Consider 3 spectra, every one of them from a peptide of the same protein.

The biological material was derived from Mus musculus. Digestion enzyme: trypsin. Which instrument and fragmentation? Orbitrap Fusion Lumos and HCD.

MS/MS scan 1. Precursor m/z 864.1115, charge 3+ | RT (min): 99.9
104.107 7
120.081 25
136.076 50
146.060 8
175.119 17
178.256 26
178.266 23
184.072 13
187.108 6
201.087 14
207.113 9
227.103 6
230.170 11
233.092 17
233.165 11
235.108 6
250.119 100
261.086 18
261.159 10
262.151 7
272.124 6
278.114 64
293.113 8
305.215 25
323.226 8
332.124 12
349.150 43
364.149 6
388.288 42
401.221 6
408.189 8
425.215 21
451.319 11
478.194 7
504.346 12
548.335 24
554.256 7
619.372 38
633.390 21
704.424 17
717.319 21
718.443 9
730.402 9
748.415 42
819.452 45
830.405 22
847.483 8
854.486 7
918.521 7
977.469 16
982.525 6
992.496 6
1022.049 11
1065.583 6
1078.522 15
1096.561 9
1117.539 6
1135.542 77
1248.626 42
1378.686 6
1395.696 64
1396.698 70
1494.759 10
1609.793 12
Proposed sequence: NYAEAK[+304.2071]DVFLGTFLYEYSR (99%)
Labelled peaks:
m/z 175.119: y_1 +R
m/z 262.151: y_2 +S
m/z 425.215: y_3 +Y
m/z 554.256: y_4 +E
m/z 717.319: y_5 +Y
m/z 830.405: y_6 +L
m/z 977.469: y_7 +F
m/z 1078.522: y_8 +T
m/z 1135.542: y_9 +G
m/z 1248.626: y_10 +L
m/z 1395.696: y_11 +F
m/z 1494.759: y_12 +V
m/z 1609.793: y_13 +D
m/z 278.114: b_2 +NY
m/z 349.150: b_3 +A
m/z 478.194: b_4 +E
m/z 1096.561: b_7 +AK[+304.2071]D
m/z 408.189: y_3-17
m/z 1117.539: y_9-18
m/z 261.086: b_2-17
m/z 332.124: b_3-17
m/z 250.119: a_2
m/z 201.087: int AE
m/z 207.113: int YA-28
m/z 233.165: int FL-28
m/z 235.108: int YA
m/z 261.159: int FL
m/z 272.124: int AEA
m/z 293.113: int YE
m/z 364.149: int YAE
m/z 504.346: int AK[+304.2071]
m/z 548.335: int K[+304.2071]D
m/z 619.372: int AK[+304.2071]D
m/z 633.390: int EAK[+304.2071]
m/z 704.424: int AEAK[+304.2071]
m/z 718.443: int AK[+304.2071]DV
m/z 748.415: int EAK[+304.2071]D
m/z 120.081: F immonium
m/z 136.076: Y immonium
m/z 305.215: intact tag
m/z 1396.698: y_11 M+1

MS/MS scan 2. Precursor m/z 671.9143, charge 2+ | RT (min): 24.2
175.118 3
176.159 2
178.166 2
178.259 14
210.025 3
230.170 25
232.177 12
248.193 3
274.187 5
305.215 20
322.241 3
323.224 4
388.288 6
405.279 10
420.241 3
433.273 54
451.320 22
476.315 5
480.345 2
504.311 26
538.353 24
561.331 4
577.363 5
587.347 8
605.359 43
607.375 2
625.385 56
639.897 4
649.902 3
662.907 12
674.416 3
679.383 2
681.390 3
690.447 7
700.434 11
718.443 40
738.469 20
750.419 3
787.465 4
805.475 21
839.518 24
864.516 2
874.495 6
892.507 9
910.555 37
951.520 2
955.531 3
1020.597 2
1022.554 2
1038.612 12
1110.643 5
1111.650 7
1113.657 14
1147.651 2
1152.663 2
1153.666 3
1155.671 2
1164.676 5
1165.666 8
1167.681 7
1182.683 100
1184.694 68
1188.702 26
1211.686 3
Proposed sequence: [+304.2071]-QATISSK[+304.2071] (99%)
Labelled peaks:
m/z 451.320: y_1 +K[+304.2071]
m/z 538.353: y_2 +S
m/z 625.385: y_3 +S
m/z 738.469: y_4 +I
m/z 839.518: y_5 +T
m/z 910.555: y_6 +A
m/z 433.273: b_1 +[+304.2071]-Q
m/z 504.311: b_2 +A
m/z 605.359: b_3 +T
m/z 718.443: b_4 +I
m/z 805.475: b_5 +S
m/z 892.507: b_6 +S
m/z 607.375: y_3-18
m/z 587.347: b_3-18
m/z 700.434: b_4-18
m/z 787.465: b_5-18
m/z 874.495: b_6-18
m/z 405.279: a_1
m/z 476.315: a_2
m/z 577.363: a_3
m/z 690.447: a_4
m/z 864.516: a_6
m/z 662.907: precursor-18^2
m/z 305.215: intact tag

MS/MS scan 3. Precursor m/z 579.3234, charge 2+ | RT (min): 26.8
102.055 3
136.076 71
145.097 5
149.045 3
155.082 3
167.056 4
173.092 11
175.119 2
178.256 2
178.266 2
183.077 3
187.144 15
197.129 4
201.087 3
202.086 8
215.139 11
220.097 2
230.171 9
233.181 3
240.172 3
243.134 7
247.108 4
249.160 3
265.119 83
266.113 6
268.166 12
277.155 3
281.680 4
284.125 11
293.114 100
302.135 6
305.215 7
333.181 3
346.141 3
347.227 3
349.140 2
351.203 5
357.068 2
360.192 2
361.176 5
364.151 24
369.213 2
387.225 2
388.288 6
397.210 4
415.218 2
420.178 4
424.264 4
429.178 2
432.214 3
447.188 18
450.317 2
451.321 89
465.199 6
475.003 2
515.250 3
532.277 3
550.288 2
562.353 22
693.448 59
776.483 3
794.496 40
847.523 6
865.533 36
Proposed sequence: YEATLEK[+304.2071] (85%); alternatively something else (15%)
Labelled peaks:
m/z 451.321: y_1 +K[+304.2071]
m/z 693.448: y_3 +LE
m/z 794.496: y_4 +T
m/z 865.533: y_5 +A
m/z 293.114: b_2 +YE
m/z 364.151: b_3 +A
m/z 465.199: b_4 +T
m/z 562.353: y_2-18
m/z 776.483: y_4-18
m/z 847.523: y_5-18
m/z 424.264: y_5-18^2
m/z 346.141: b_3-18
m/z 447.188: b_4-18
m/z 265.119: a_2
m/z 145.097: int AT-28
m/z 155.082: int AT-18
m/z 173.092: int AT
m/z 183.077: int EA-18
m/z 187.144: int TL-28
m/z 197.129: int TL-18
m/z 201.087: int EA
m/z 215.139: int TL
m/z 243.134: int LE
m/z 284.125: int EAT-18
m/z 302.135: int EAT
m/z 415.218: int EATL
m/z 102.055: E immonium
m/z 136.076: Y immonium
m/z 305.215: intact tag

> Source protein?
Albumin (Alb, P07724).

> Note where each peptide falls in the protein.
QATISSK (292-298), NYAEAKDVFLGTFLYEYSR (342-360), YEATLEK (377-383).

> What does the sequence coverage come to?
Residues covered: 33; residues in the protein: 608; coverage: 5%.